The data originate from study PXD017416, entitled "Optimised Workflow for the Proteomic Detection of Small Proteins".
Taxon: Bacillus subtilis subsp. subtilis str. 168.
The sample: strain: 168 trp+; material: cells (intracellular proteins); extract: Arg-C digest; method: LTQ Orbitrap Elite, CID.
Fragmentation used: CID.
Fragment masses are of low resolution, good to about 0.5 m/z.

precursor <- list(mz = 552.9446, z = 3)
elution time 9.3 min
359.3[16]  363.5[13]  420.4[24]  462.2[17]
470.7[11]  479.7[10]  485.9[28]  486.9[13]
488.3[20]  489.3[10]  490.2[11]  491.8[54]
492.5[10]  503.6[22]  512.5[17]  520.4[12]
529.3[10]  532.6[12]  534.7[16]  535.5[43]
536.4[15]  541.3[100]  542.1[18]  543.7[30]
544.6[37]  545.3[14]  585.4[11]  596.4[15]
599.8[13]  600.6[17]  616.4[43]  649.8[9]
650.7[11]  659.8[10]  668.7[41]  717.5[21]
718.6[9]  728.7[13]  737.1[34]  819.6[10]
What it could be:
  ALHHHENTTQEIAR, 0.99
Formula: C69H109N25O23; Theoretical neutral mass: 1655.8128 Da; Error: -0.5 ppm; Backbone bonds with an ion: 10 of 13; Protein: N-(5'-phosphoribosyl)anthranilate isomerase (trpF, A3F3G6); Location: 106-119; Precursor neutral mass: 1655.812 Da
Fragment annotation:
| m/z | ion |
|---|---|
| 359.3 | y(3) |
| 363.5 | b(6)++ |
| 420.4 | b(7)++ |
| 488.3 | y(4) |
| 491.8 | y(12)+++ |
| 585.4 | b(10)++ |
| 596.4 | b(5) |
| 599.8 | y(10)++ |
| 616.4 | y(5) |
| 668.7 | y(11)++ |
| 717.5 | y(6) |
| 718.6 | y(6) isotope |
| 737.1 | y(12)++ |